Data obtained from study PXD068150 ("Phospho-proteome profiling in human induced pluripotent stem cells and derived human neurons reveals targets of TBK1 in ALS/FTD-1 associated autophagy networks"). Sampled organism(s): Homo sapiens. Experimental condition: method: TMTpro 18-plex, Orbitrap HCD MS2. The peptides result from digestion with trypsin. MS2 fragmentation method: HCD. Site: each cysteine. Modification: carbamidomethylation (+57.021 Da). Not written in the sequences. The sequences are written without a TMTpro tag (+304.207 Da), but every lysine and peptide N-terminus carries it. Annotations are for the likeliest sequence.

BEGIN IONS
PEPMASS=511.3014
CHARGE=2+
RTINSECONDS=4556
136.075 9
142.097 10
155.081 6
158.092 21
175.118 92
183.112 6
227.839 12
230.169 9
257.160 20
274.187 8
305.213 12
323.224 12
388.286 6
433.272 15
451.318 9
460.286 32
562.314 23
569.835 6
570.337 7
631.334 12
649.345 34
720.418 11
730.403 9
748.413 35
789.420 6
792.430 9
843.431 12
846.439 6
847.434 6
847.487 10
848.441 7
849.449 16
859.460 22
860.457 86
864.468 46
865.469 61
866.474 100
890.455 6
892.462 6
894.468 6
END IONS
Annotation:
y1 +R 175.12
y2 +V 274.19
y4 +SV 460.29
b3 +EAG 562.31
b4 +S 649.35
b5 +V 748.41
b6 +V 847.49
y1-NH3 158.09
y2-NH3 257.16
y6-H2O 570.34
b4-H2O 631.33
b5-H2O 730.40
a5 720.42
whole tag 305.21
ID: EAGSVVR
Confidence in the match: fairly confident
PTMs: only the fixed ones
Calculated mass: 1020.5888 Da
Mass error: -0.6 ppm
Intensity explained: 40%
Protein match: Dynamin-binding protein (DNMBP, Q6XZF7)
Residues: 2-8